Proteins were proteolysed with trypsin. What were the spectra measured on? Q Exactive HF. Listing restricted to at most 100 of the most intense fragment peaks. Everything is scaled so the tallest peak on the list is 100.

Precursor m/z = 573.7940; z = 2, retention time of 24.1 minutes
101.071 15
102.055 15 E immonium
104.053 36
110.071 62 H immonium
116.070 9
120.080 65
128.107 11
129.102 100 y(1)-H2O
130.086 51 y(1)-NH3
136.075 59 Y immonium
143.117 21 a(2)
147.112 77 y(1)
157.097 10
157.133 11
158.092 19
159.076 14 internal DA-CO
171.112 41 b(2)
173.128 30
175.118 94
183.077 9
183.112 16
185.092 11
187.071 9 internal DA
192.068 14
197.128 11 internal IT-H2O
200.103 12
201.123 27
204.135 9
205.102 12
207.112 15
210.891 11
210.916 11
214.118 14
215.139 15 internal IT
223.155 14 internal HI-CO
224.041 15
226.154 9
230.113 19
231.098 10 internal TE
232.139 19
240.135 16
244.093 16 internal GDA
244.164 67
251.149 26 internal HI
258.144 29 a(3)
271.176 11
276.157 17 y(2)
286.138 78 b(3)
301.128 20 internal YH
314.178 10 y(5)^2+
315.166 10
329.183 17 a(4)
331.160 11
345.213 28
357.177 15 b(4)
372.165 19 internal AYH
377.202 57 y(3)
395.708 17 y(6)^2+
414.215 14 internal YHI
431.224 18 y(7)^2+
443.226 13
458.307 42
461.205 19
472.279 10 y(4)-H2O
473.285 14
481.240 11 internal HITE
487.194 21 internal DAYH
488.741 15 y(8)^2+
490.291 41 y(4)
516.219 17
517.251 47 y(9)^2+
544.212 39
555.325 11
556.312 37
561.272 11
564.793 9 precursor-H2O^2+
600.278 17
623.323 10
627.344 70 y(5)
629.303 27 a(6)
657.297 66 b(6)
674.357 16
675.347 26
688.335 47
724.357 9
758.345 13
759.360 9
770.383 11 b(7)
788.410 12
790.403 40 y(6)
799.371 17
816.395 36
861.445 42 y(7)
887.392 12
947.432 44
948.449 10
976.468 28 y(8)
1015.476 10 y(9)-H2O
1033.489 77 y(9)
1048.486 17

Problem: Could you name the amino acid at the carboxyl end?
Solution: Lysine [K].

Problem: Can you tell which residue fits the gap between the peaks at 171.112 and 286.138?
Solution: Between the peaks lies a gap of 115.026, matching aspartate (D), for which the residue mass is 115.027.

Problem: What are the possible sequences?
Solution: {"LGDAYHITEK": "almost certain"}

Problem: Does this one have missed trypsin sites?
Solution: Count: 0.